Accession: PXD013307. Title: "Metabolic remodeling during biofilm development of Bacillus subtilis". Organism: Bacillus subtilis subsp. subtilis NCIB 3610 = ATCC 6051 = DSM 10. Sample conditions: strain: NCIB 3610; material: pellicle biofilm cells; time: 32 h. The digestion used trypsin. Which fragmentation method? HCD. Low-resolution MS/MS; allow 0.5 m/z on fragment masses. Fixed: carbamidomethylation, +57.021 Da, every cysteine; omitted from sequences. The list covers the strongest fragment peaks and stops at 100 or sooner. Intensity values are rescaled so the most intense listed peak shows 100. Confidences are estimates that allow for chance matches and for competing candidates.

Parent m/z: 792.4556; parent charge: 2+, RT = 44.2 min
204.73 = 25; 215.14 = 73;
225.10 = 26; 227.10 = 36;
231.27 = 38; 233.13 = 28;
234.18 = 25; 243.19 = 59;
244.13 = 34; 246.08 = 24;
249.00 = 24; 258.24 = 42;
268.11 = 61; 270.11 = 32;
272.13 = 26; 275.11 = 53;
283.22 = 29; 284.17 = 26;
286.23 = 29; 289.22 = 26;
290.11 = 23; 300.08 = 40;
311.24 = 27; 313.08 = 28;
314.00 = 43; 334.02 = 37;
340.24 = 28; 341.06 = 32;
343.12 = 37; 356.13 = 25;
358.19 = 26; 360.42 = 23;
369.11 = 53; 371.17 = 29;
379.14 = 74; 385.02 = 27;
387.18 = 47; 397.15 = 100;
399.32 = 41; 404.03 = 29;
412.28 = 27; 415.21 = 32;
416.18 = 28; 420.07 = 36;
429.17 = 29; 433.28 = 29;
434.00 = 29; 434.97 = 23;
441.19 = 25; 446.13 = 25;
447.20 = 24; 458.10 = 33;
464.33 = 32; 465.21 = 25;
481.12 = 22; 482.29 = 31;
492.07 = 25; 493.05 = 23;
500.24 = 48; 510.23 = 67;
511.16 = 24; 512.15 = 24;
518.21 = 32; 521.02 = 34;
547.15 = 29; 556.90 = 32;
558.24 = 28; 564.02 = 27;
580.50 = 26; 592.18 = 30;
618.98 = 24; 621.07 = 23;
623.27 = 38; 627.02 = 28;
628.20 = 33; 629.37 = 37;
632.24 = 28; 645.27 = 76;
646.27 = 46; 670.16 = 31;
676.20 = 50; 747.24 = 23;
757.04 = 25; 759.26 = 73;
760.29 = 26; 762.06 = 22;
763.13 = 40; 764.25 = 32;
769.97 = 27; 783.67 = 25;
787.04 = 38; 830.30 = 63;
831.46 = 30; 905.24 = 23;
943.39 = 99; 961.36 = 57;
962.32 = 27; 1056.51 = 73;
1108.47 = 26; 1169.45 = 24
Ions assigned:
  215.14 a2
  225.10 b2-H2O
  314.00 b3
  415.21 b4
  434.00 y4
  623.27 b6-H2O
  645.27 y6
  759.26 y7
  760.29 y7 13C
  830.30 y8
  831.46 y8 13C
  943.39 y9
  1056.51 y10
  1169.45 y11
Sequence: ELATIIIANPNTVSK (prob. 99%)
Calculated monoisotopic mass: 1582.8930 Da
Intensity explained: 20%
Cleavages seen: 8 of 14
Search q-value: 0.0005
Order taken from the database: E1-A3, P10-N11, T12-K15